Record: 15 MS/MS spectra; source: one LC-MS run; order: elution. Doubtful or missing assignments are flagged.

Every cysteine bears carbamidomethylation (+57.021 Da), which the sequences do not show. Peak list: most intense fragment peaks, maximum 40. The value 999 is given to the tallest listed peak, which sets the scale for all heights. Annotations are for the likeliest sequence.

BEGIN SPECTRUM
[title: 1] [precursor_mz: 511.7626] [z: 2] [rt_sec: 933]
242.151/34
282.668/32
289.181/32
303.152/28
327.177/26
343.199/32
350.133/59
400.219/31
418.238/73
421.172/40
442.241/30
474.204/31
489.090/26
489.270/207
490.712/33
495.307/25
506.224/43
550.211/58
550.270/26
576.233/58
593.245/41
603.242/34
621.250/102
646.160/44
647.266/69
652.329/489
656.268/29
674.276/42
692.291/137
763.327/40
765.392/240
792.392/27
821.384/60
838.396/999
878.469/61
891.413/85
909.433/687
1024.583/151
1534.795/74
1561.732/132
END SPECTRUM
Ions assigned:
  289.181 y(3) +AAK
  418.238 y(4) +E
  489.270 y(5) +A
  652.329 y(6) +Y
  838.396 y(8) +GE
  909.433 y(9) +A
  242.151 b(3) +LAG
  400.219 y(4)-H2O
  821.384 y(8)-NH3
  891.413 y(9)-H2O
  350.133 internal GEY
  421.172 internal AGEY
Suggested sequence: LAGEYAEAAK
Reliability: 0.99
Explained intensity: 63%
Measured neutral mass: 1021.511 Da

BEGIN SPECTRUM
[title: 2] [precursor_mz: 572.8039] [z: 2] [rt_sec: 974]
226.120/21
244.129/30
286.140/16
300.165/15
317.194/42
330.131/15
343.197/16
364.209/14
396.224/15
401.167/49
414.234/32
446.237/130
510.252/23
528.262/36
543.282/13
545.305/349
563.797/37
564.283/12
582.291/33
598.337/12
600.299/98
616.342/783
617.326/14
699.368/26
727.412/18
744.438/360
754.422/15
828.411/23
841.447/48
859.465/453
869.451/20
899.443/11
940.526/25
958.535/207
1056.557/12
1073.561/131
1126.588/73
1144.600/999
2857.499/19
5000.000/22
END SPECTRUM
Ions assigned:
  317.194 y(3) +AAR
  446.237 y(4) +E
  545.305 y(5) +V
  616.342 y(6) +A
  744.438 y(7) +K
  859.465 y(8) +D
  958.535 y(9) +V
  1073.561 y(10) +D
  286.140 b(3) +ADV
  401.167 b(4) +D
  600.299 b(6) +KA
  699.368 b(7) +V
  828.411 b(8) +E
  899.443 b(9) +A
  300.165 y(3)-NH3
  598.337 y(6)-H2O
  727.412 y(7)-NH3
  364.209 y(7)-NH3 2+
  841.447 y(8)-H2O
  940.526 y(9)-H2O
  582.291 b(6)-H2O
  563.797 prec-H2O 2+
  564.283 prec-NH3 2+
  1144.600 prec
  244.129 internal DK
  330.131 internal DVD
  343.197 internal VDK
  414.234 internal VDKA
Suggested sequence: ADVDKAVEAAR
Reliability: 0.99
Explained intensity: 93%
Measured neutral mass: 1143.593 Da

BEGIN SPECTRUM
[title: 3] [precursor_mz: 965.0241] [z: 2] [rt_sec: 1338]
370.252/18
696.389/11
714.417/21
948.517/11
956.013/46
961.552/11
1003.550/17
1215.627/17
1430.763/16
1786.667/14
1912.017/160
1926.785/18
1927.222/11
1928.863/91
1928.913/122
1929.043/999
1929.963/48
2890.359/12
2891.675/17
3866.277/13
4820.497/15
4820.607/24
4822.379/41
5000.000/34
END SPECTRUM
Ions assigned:
  1003.550 y(9)
  1215.627 y(11) +PD
  1430.763 y(13) +SK
  370.252 b(3) +QKI
  714.417 b(6) +ESK
  956.013 prec-H2O 2+
  1929.043 prec
Suggested sequence: QKIESKPDGTQTLTINR
Reliability: 0.90
Explained intensity: 64%
Measured neutral mass: 1928.034 Da

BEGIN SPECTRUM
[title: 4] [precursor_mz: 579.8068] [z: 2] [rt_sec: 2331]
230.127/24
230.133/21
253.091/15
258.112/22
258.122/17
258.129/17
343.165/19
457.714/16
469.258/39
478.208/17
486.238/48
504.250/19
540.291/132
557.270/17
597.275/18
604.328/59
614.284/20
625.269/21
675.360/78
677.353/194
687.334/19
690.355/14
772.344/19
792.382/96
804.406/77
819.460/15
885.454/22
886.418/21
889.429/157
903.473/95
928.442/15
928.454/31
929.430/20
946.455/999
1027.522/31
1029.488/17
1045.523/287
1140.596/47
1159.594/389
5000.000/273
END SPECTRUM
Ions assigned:
  469.258 y(3) +FFR
  540.291 y(4) +A
  677.353 y(5) +H
  792.382 y(6) +D
  889.429 y(7) +P
  946.455 y(8) +G
  1045.523 y(9) +V
  690.355 b(7)
  928.442 y(8)-H2O
  929.430 y(8)-NH3
  1027.522 y(9)-H2O
  253.091 internal DH
Suggested sequence: IVGPDHAFFR
Reliability: 0.99
Explained intensity: 58%
Measured neutral mass: 1157.599 Da

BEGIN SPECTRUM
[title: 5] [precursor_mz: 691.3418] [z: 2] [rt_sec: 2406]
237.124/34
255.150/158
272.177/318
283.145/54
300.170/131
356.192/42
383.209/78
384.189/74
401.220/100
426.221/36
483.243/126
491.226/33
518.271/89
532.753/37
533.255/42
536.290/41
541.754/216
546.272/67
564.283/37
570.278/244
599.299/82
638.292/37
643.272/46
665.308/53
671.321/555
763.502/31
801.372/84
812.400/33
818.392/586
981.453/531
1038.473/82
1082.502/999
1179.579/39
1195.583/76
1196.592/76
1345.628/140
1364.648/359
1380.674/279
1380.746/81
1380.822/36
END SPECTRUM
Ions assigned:
  426.221 y(3) +HNR
  483.243 y(4) +G
  570.278 y(5) +S
  671.321 y(6) +T
  818.392 y(7) +F
  981.453 y(8) +Y
  491.226 y(8) 2+
  1082.502 y(9) +T
  541.754 y(9) 2+
  1195.583 y(10) +L
  300.170 b(2) +WL
  401.220 b(3) +T
  564.283 b(4) +Y
  812.400 b(6) +FT
  801.372 y(7)-NH3
  532.753 y(9)-H2O 2+
  383.209 b(3)-H2O
  546.272 b(4)-H2O
  272.177 a(2)
  536.290 a(4)
  533.255 y(9)-H2O 2+ iso1
  1196.592 y(10) iso1
Suggested sequence: WLTYFTSGHNR
Reliability: 0.99
Explained intensity: 72%
Measured neutral mass: 1380.669 Da

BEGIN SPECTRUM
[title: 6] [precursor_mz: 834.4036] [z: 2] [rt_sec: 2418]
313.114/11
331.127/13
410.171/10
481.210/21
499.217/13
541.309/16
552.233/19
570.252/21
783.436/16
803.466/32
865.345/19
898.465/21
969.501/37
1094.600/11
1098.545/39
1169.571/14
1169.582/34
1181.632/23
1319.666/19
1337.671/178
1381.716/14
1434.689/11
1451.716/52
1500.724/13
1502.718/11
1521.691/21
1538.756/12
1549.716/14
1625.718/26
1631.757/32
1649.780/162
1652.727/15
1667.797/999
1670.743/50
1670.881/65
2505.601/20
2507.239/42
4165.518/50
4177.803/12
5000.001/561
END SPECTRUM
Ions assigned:
  803.466 y(7)
  1094.600 y(10) +GPH
  1181.632 y(11) +S
  865.345 b(9)
  1521.691 b(15)
  1667.797 prec
Suggested sequence: ANDADSGPHPGEIFLK
Reliability: 0.90
Explained intensity: 40%
Measured neutral mass: 1666.793 Da

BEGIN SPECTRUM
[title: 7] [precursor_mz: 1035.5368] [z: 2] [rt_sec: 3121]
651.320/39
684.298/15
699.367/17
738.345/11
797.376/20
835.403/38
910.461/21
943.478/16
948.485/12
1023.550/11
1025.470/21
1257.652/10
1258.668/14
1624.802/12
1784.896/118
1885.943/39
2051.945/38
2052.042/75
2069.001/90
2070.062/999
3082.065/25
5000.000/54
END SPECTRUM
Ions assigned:
  684.298 y(6)
  797.376 y(7) +L
  1023.550 y(9) +LL
  1257.652 y(11) +PH
  1784.896 y(17)
  1885.943 y(18) +T
  943.478 y(18) 2+
  699.367 b(8)
  910.461 b(10) +NP
  948.485 b(19) 2+
  2070.062 prec
Suggested sequence: ALTPGSATNPHLLLSGSYDR
Reliability: 0.90
Explained intensity: 75%
Measured neutral mass: 2069.059 Da

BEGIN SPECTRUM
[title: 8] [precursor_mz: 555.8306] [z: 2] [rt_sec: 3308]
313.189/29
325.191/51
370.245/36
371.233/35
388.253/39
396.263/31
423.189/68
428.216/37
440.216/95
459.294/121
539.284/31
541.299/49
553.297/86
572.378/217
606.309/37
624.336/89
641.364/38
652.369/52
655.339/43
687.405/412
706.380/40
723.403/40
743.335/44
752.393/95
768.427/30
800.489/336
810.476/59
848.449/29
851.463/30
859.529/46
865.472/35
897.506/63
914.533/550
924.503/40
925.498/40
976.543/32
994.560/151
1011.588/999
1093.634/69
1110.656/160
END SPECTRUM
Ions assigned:
  388.253 y(3) +QLK
  459.294 y(4) +A
  572.378 y(5) +L
  687.405 y(6) +D
  800.489 y(7) +L
  914.533 y(8) +N
  1011.588 y(9) +P
  539.284 b(5)
  652.369 b(6) +L
  723.403 b(7) +A
  851.463 b(8) +Q
  370.245 y(3)-H2O
  371.233 y(3)-NH3
  897.506 y(8)-NH3
  994.560 y(9)-NH3
  706.380 b(7)-NH3
  1110.656 prec
  313.189 internal LAQ
  428.216 internal DLAQ
  440.216 internal PNLD
  553.297 internal PNLDL
  624.336 internal PNLDLA
Suggested sequence: VPNLDLAQLK
Reliability: 0.99
Explained intensity: 81%
Measured neutral mass: 1109.647 Da

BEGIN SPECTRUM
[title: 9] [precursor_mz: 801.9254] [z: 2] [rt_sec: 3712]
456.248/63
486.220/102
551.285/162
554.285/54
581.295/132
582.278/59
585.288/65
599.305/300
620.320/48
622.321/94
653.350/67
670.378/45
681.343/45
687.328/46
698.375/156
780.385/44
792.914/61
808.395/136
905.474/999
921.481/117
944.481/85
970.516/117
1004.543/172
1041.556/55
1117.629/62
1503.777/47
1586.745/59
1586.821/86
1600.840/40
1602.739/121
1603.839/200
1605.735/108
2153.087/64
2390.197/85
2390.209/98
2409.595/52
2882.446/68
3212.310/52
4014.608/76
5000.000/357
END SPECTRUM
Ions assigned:
  551.285 y(5)
  622.321 y(6) +A
  905.474 y(9) +PSV
  1004.543 y(10) +V
  1117.629 y(11) +L
  486.220 b(4)
  599.305 b(5) +L
  698.375 b(6) +V
  581.295 b(5)-H2O
  582.278 b(5)-NH3
  681.343 b(6)-NH3
  670.378 a(6)
  792.914 prec-H2O 2+
  456.248 internal ENLV
Suggested sequence: EIENLVPSVAPYGSK
Reliability: 0.90
Explained intensity: 51%
Measured neutral mass: 1601.836 Da

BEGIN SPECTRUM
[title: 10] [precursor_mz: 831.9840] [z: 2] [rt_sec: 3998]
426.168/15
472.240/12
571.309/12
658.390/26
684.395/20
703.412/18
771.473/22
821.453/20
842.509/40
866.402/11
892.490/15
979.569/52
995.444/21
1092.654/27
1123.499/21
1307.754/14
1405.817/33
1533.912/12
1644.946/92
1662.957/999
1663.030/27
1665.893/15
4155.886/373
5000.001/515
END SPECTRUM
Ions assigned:
  979.569 y(8)
  1092.654 y(9) +L
  1533.912 y(13)
  571.309 b(5)
  684.395 b(6) +L
  1662.957 prec
Suggested sequence: EQILSLLHQALIER
Reliability: 0.45
Alternatives: EQILSLHLQALIER (0.15)
Measured neutral mass: 1661.953 Da
Probably mixed in: DYFLQEDNYADIR, charge 2, m/z 831.38; its peaks: b(3) 426.168, y(7) 866.402, y(8) 995.444, y(9) 1123.499

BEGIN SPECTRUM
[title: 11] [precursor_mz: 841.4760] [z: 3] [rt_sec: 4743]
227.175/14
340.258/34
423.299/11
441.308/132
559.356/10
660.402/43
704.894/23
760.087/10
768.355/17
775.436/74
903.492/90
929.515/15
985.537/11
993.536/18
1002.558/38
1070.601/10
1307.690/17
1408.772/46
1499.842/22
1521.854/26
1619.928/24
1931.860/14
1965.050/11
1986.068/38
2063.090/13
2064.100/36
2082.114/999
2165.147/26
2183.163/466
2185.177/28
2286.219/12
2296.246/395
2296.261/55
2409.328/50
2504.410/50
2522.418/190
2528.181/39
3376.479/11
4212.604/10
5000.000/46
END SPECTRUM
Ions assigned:
  559.356 y(5)
  660.402 y(6) +T
  775.436 y(7) +D
  903.492 y(8) +Q
  1002.558 y(9) +V
  1499.842 y(14)
  2082.114 y(19)
  2183.163 y(20) +T
  2296.246 y(21) +I
  2409.328 y(22) +I
  227.175 b(2) +LI
  340.258 b(3) +I
  441.308 b(4) +T
  1619.928 b(15)
  985.537 y(9)-NH3
  2064.100 y(19)-H2O
  2165.147 y(20)-H2O
  423.299 b(4)-H2O
  2522.418 prec
Suggested sequence: LIITPQSNRPVMGIVQDTLTAVR
Reliability: 0.90
Explained intensity: 84%
Measured neutral mass: 2521.406 Da

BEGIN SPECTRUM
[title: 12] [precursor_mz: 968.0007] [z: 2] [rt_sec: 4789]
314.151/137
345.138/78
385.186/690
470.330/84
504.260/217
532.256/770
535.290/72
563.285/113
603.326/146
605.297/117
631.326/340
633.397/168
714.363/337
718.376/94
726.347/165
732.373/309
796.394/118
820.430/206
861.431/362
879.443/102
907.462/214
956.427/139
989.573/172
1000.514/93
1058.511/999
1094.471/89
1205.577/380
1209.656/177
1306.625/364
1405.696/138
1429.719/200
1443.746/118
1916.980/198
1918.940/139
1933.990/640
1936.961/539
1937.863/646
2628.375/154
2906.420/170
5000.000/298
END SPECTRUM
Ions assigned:
  633.397 y(5)
  989.573 y(8) +ENI
  1209.656 y(10) +GY
  1443.746 y(12) +AY
  563.285 b(5)
  726.347 b(6) +Y
  535.290 a(5)
Suggested sequence: SYLQAYGYENIPLLYK
Reliability: 0.90
Explained intensity: 9%
Measured neutral mass: 1933.987 Da
Probably mixed in: NQNTPQLCPYGLYAEQLSGTAFTAPR, charge 3, m/z 966.47; its peaks: b(7) 796.394, y(8) 820.430, y(9) 907.462, b(8) 956.427

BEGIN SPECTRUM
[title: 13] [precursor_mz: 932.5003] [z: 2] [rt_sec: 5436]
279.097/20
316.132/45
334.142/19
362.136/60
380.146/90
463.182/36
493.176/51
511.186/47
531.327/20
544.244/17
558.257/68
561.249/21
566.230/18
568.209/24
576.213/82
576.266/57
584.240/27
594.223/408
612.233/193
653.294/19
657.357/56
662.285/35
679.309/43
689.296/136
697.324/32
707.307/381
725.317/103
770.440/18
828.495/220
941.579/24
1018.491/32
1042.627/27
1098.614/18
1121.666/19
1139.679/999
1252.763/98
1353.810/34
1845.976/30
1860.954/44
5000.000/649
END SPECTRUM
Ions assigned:
  657.357 y(7)
  770.440 y(8) +I
  1098.614 y(11) +TNI
  653.294 b(6)
Suggested sequence: GDYGIFITNIIPGGIADK
Reliability: 0.60
Measured neutral mass: 1862.986 Da

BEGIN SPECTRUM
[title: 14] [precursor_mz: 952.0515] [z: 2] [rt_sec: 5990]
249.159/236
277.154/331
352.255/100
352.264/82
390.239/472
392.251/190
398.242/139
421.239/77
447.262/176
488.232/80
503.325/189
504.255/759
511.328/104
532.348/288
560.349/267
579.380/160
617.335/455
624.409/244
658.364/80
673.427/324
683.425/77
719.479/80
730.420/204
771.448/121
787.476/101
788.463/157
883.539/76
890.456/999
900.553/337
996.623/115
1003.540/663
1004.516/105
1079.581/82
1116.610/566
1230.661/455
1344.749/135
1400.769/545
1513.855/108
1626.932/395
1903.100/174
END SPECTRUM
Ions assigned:
  504.255 y(4)
  617.335 y(5) +L
  730.420 y(6) +L
  890.456 y(7) +C
  1003.540 y(8) +L
  1116.610 y(9) +L
  1230.661 y(10) +N
  1400.769 y(12) +GL
  1513.855 y(13) +L
  1626.932 y(14) +L
  277.154 b(2) +YL
  390.239 b(3) +L
  503.325 b(4) +L
  560.349 b(5) +G
  673.427 b(6) +L
  787.476 b(7) +N
  900.553 b(8) +L
  883.539 b(8)-NH3
  996.623 b(9)-NH3
  249.159 a(2)
  532.348 a(5)
  398.242 internal LGLN
Suggested sequence: YLLLGLNLLCLLSQNR
Reliability: 0.99
Explained intensity: 78%
Measured neutral mass: 1902.088 Da

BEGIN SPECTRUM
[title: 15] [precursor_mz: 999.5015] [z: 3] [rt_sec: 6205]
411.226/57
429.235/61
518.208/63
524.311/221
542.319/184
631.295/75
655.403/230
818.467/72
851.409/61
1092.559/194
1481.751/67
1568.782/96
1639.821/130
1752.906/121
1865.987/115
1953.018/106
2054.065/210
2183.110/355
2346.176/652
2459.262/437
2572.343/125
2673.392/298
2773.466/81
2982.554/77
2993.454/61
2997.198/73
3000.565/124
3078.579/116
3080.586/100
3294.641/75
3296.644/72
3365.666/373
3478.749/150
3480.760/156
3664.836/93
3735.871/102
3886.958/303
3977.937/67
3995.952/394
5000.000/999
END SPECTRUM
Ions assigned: no ion series assigned
Suggested sequence: CPHDVADLILEVTDITLNCIDLSTLR
Reliability: 0.55
Measured neutral mass: 2995.483 Da

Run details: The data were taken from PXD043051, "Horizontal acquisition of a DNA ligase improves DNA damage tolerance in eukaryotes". Sample: Adineta vaga. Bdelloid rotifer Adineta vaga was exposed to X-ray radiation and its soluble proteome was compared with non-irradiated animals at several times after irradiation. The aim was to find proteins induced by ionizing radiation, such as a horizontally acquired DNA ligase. Sample details: material: whole animal soluble protein extract. The digestion used trypsin. Analysis was carried out on timsTOF Pro.